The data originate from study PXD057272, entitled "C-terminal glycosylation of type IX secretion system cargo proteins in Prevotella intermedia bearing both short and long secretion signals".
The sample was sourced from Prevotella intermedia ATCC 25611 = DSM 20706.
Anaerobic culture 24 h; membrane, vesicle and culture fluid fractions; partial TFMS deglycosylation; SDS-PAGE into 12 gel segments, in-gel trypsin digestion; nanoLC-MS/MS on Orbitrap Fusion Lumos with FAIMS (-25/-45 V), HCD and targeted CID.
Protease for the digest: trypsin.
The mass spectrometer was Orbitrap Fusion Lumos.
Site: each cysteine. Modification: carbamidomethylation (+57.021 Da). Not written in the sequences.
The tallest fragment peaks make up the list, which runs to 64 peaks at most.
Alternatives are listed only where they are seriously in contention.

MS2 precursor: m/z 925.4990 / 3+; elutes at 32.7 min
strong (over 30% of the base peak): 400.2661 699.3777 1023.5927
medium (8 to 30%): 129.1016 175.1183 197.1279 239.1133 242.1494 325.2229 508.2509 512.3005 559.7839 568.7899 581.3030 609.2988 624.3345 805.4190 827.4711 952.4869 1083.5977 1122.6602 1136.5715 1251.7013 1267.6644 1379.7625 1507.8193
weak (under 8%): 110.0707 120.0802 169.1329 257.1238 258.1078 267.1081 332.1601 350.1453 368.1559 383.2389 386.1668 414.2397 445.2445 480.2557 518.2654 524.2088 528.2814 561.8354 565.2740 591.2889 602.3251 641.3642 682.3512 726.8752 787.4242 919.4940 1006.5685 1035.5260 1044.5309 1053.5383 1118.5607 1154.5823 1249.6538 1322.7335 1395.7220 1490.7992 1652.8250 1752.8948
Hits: {"LQEHTPVFTTIQGAEVPVKPSDPKR": 0.99}
PTMs: none
Calculated mass: 2773.4763 Da
Error: -0.4 ppm
Matched intensity: 91%
Bond coverage: 18 of 24
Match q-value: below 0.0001
Protein's organism: Prevotella intermedia
Measured neutral mass: 2773.475 Da
Residues the ladder does not order: L1-Q2, E3-H4, P6-V7, P17-V18, S21-D22, P23-K24
Annotation: 175.1183 y1 +R, 400.2661 y3 +PK, 602.3251 y5 +SD, 699.3777 y6 +P, 827.4711 y7 +K, 414.2397 y7++, 1023.5927 y9 +PV, 512.3005 y9++, 1122.6602 y10 +V, 561.8354 y10++, 1251.7013 y11 +E, 1322.7335 y12 +A, 1379.7625 y13 +G, 1507.8193 y14 +Q, 1083.5977 y20++, 242.1494 b2 +LQ, 508.2509 b4 +EH, 609.2988 b5 +T, 805.4190 b7 +PV, 952.4869 b8 +F, 1053.5383 b9 +T, 1154.5823 b10 +T, 1267.6644 b11 +I, 1395.7220 b12 +Q, 726.8752 b13++ +G, 1652.8250 b15 +AE, 383.2389 y3-NH3, 682.3512 y6-NH3, 1006.5685 y9-NH3, 1490.7992 y14-NH3, 591.2889 b5-H2O, 1035.5260 b9-H2O, 518.2654 b9-H2O++, 1136.5715 b10-H2O, 568.7899 b10-H2O++, 1249.6538 b11-H2O, 480.2557 a4, 581.3030 a5, 919.4940 prec-H2O+++, 169.1329 internal-PV-CO, 197.1279 internal-PV, 239.1133 internal-HT, 257.1238 internal-QGA, 258.1078 internal-QE, 267.1081 internal-EH, 325.2229 internal-PVK, 350.1453 internal-EHT-H2O, 368.1559 internal-EHT, 386.1668 internal-QGAE, 445.2445 internal-TPVF, 624.3345 internal-PVKPSD, 110.0707 immonium H, 120.0802 immonium F